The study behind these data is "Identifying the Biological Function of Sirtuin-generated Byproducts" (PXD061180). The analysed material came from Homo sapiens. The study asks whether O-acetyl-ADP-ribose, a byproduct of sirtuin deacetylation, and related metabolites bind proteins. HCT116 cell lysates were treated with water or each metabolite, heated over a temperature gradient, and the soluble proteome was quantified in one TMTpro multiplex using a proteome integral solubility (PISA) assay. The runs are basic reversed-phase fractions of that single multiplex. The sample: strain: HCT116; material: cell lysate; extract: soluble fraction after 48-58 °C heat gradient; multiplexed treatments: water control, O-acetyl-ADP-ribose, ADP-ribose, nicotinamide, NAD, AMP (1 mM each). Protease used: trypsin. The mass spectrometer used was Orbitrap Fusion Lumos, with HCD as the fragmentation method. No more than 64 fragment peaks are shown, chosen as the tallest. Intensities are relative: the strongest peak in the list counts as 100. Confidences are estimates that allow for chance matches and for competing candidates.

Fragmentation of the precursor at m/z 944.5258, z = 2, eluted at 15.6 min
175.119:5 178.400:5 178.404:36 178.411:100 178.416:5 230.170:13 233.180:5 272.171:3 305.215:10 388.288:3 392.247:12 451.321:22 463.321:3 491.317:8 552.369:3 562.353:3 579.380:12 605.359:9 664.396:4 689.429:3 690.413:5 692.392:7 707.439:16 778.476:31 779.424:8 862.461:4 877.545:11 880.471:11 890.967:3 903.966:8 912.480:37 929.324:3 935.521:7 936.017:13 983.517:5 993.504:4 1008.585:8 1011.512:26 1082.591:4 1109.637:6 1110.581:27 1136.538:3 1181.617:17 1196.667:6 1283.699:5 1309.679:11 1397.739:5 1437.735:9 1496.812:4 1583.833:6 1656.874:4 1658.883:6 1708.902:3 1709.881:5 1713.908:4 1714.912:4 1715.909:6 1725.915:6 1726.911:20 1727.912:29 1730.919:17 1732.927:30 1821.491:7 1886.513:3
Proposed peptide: [TMTpro]-SVNSSTMVAQQK[TMTpro] [confident]
Molecular formula: C67[13C]14H140N18[15N]4O26S | Calculated monoisotopic mass: 1887.0381 Da | Precursor mass error: -0.6 ppm | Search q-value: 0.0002 | Protein match: Septin-7 (SEPTIN7, Q16181) | Residues: 14-25 | Species: Homo sapiens
Fragment ions: 305.215: cleaved tag; 392.247: b1; 451.321: y1; 463.321: a2; 491.317: b2; 562.353: y2-NH3; 579.380: y2; 605.359: b3; 664.396: a4; 689.429: y3-H2O; 690.413: y3-NH3; 692.392: b4; 707.439: y3; 778.476: y4; 779.424: b5; 862.461: b6-H2O; 877.545: y5; 880.471: b6; 935.521: prec-H2O++; 936.017: prec-NH3++; 983.517: a7; 993.504: b7-H2O; 1008.585: y6; 1011.512: b7; 1082.591: a8; 1109.637: y7; 1110.581: b8; 1181.617: b9; 1196.667: y8; 1283.699: y9; 1309.679: b10; 1397.739: y10; 1437.735: b11; 1496.812: y11